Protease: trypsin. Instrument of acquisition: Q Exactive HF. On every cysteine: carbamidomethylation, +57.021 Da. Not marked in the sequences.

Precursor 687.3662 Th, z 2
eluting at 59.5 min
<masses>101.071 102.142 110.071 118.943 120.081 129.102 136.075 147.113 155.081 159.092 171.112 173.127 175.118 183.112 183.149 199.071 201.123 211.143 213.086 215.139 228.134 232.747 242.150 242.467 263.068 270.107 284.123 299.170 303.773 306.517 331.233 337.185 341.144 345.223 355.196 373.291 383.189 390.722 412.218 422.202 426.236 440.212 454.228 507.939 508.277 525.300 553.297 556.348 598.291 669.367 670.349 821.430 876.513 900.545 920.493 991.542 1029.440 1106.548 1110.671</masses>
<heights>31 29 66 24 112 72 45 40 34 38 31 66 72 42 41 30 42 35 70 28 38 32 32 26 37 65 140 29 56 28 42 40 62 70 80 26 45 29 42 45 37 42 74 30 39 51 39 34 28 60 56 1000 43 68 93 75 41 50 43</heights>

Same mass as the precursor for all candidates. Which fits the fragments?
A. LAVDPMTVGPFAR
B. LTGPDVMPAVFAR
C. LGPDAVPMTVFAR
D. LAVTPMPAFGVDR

Final answer: C, LGPDAVPMTVFAR. Count of matched b and y ions: 1 for A, 2 for B, 9 for C and 1 for D.

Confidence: 99%
Assignments:
120.081: F immonium
155.081: int GP
171.112: b2
173.127: int TV-28
175.118: y1
183.112: int TV-18
201.123: int TV
213.086: int PD
270.107: int GPD
284.123: int PDA
341.144: int GPDA
355.196: a4
383.189: b4
454.228: b5
525.300: a6
553.297: b6
821.430: y7
920.493: y8
991.542: y9
1106.548: y10